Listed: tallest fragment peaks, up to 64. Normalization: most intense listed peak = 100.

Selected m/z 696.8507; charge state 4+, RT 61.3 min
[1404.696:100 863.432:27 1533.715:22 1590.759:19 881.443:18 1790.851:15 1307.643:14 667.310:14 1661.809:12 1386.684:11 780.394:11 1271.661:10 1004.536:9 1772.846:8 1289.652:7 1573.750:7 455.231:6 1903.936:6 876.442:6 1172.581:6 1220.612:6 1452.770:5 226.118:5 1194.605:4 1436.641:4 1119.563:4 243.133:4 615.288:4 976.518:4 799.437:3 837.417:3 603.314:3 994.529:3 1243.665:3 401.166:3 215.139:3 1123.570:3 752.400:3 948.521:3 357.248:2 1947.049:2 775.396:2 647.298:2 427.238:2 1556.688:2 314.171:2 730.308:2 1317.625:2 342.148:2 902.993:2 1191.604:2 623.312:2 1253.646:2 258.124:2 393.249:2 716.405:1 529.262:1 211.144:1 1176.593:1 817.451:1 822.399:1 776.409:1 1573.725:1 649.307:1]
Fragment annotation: 647.298 y5, 775.396 y6, 876.442 y7, 1004.536 y8, 1119.563 y9, 1220.612 y10, 1307.643 y11, 1404.696 y12, 1661.809 y14, 1790.851 y15, 1903.936 y16, 342.148 b3, 455.231 b4, 667.310 b6, 780.394 b7, 881.443 b8, 994.529 b9, 1123.570 b10, 1194.605 b11, 1386.684 y12-H2O, 1573.750 y13-NH3, 822.399 y14-H2O++, 1772.846 y15-H2O, 603.314 b6-CH4SO, 649.307 b6-H2O, 863.432 b8-H2O, 976.518 b9-H2O, 1176.593 b11-H2O, 427.238 a4, 752.400 a7, 211.144 int. LP, 215.139 int. LT, 243.133 int. LE, 258.124 int. AW, 314.171 int. LEA, 401.166 int. PSTD, 529.262 int. PSTDK
Best hit: PPM(ox)LPDLTLEAWPSTDKTKREEVD
Match probability: 99%
Calculated mass: 2783.3688 Da
Mass error: +1.8 ppm
Intensity explained: 73%
Bonds covered: 16 of 23
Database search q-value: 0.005
From protein: Amelogenin, X isoform (AMELX, Q99217)
Organism: Homo sapiens
Measured neutral mass: 2783.374 Da
Order not shown by the fragments: P1-M3, P5-D6, R20-D24

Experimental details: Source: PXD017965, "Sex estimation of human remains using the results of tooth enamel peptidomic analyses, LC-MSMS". This one is from Homo sapiens. The study tests whether LC-MS/MS peptidomics of tooth enamel can estimate the sex of human remains by detecting X- and Y-chromosome amelogenin peptides. Teeth from 23 individuals of different archaeological age, preservation state and tooth generation (deciduous and permanent) were acid-etched and analysed. Two teeth were etched three times in succession; the others were etched once. The workflow contained no protease digestion step. MS used: Q Exactive.